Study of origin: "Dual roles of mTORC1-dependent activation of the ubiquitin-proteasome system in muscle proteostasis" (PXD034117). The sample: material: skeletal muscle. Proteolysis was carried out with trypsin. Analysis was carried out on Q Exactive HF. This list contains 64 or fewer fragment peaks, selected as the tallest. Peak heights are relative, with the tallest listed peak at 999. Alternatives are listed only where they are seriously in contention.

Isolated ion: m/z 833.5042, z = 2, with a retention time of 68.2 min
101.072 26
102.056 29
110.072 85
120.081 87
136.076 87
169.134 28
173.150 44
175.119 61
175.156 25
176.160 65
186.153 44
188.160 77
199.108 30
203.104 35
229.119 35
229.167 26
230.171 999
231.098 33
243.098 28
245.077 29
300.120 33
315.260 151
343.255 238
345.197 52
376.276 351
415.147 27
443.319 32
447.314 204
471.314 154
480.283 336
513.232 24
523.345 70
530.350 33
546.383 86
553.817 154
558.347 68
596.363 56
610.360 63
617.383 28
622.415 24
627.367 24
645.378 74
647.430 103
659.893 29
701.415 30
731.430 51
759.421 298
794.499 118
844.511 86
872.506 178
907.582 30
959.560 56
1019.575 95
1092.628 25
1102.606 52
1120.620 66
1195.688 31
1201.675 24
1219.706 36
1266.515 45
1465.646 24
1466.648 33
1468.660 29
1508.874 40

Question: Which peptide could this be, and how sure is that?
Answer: (+229.16)-LQSSNIFTVAK(+229.16)
Posterior probability: 0.99

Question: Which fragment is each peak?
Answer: Q immonium at 101.072, F immonium at 120.081, whole tag at 230.171, a1+ at 315.260, b1+ at 343.255, y1+ at 376.276, a2+ at 443.319, y2+ at 447.314, b2+ at 471.314, a3+ at 530.350, y3+ at 546.383, b3+ at 558.347, a4+ at 617.383, b4-H2O+ at 627.367, b4+ at 645.378, y4+ at 647.430, a5+ at 731.430, b5+ at 759.421, y5+ at 794.499, a6+ at 844.511, b6+ at 872.506, y6+ at 907.582, b7+ at 1019.575, a8+ at 1092.628, b8-H2O+ at 1102.606, b8+ at 1120.620, y9+ at 1195.688, b9-H2O+ at 1201.675